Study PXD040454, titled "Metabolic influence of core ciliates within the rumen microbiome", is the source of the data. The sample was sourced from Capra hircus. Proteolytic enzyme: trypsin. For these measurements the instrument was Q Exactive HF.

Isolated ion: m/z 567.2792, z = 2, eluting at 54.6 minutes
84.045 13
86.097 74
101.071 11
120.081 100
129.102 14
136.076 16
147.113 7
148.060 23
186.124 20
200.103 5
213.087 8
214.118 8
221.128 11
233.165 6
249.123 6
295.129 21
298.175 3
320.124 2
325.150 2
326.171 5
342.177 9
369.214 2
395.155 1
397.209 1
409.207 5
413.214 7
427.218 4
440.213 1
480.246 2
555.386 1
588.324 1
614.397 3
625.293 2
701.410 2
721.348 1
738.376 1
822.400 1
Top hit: NVQAPDITFE 99%
Modified residues: none
Chemical formula: C50H76N12O18
Matched intensity: 83%
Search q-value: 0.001
Protein: Lipid-binding serum glycoprotein N-terminal domain-containing protein (A0A8C2NZX4)
Location: 87-96
Organism: Capra hircus
Neutral mass: 1132.544 Da
Peptide ends: one end was not made by the enzyme
Stretches of unproven order: N1-V2, P5-D6
Peaks accounted for:
* 148.060 = y1
* 295.129 = y2
* 214.118 = b2
* 342.177 = b3
* 413.214 = b4
* 625.293 = b6
* 738.376 = b7
* 325.150 = b3-NH3
* 822.400 = b8-NH3
* 186.124 = a2
* 200.103 = int(QA)
* 213.087 = int(PD)
* 221.128 = int(TF-CO)
* 249.123 = int(TF)
* 326.171 = int(PDI)
* 397.209 = int(APDI)
* 427.218 = int(PDIT)
* 84.045 = imm. E-H2O
* 86.097 = imm. L/I
* 101.071 = imm. Q
* 120.081 = imm. F